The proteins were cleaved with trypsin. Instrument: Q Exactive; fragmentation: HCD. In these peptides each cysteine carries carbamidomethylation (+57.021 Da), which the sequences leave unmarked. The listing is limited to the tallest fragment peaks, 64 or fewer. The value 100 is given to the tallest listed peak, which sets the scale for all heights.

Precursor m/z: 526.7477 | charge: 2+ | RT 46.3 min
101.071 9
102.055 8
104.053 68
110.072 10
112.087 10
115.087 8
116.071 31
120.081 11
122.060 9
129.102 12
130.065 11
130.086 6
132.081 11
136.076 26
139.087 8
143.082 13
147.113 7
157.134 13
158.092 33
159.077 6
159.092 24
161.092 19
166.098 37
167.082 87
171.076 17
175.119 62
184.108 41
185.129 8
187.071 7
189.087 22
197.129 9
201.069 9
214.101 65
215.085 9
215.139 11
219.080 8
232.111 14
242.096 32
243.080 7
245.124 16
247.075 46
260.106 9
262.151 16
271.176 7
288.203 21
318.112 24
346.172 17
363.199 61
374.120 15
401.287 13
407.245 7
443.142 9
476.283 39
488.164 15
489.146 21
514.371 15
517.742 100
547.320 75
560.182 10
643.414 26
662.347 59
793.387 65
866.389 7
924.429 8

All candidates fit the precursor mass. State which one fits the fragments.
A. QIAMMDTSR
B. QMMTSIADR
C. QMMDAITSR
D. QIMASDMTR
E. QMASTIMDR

C = QMMDAITSR.

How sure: almost certain
Interpreted peaks:
517.742: precursor-H2O²⁺
547.320: y5
104.053: imm. M
793.387: y7
175.119: y1
363.199: y3
662.347: y6
247.075: internal MD
476.283: y4
158.092: y1-NH3
242.096: b2-H2O
318.112: internal MDA
189.087: internal TS
489.146: b4-NH3
161.092: internal TS-CO
171.076: internal TS-H2O
346.172: y3-NH3
245.124: y2-NH3
262.151: y2
488.164: b4-H2O
374.120: b3-NH3
232.111: a2
157.134: internal AI-CO
215.139: internal IT
112.087: imm. R-NH3
560.182: b5-NH3
101.071: a1
260.106: b2
197.129: internal IT-H2O
185.129: internal AI
924.429: y8
219.080: internal MD-CO
187.071: internal DA
243.080: b2-NH3
159.077: internal DA-CO